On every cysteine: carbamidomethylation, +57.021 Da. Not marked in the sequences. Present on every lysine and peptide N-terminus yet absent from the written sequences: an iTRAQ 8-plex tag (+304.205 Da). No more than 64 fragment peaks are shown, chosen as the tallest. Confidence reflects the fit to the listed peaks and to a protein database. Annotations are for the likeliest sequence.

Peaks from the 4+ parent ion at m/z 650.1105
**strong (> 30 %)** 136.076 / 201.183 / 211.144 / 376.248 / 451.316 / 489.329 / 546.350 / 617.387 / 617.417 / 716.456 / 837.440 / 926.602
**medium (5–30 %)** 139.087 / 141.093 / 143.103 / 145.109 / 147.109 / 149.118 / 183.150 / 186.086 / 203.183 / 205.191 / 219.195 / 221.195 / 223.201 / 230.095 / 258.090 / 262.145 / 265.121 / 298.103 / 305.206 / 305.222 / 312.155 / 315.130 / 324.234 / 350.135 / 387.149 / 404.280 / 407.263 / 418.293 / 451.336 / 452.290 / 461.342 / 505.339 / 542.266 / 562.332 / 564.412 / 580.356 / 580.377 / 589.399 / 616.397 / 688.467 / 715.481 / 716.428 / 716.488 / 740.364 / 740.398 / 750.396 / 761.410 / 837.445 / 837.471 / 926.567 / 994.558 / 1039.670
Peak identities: {"imm(Y)": 136.076, "PL-CO internal": 183.150, "QG internal": 186.086, "PL internal": 211.144, "PC-CO internal": 230.095, "PC internal": 258.090, "QGE internal": 315.130, "GEY internal": 350.135, "b1": 376.248, "y1": 451.316, "a2": 461.342, "b2": 489.329, "b3": 546.350, "y2": 580.356, "b4": 617.387, "b5": 716.456, "y3": 740.398, "y4": 837.445, "b7": 926.602, "b8": 1039.670}
Sequence: AIGAVPLIQGEYMIPCEK
ID confidence: 99%
Runners-up: nothing close
Mods: only the fixed ones | Molecular formula: C103[13C]14H193N27[15N]2O32S2 | Share of listed intensity explained: 52% | Bonds covered: 11 of 17 | Order not fixed by the main ion series: P6-L7, Q9-I14

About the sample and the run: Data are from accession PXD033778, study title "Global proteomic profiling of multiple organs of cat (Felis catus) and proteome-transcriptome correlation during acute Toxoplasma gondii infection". The material is from Felis catus. Conditions of this sample: time: 7 days post-infection. The digesting enzyme was trypsin. MS used: TripleTOF 5600.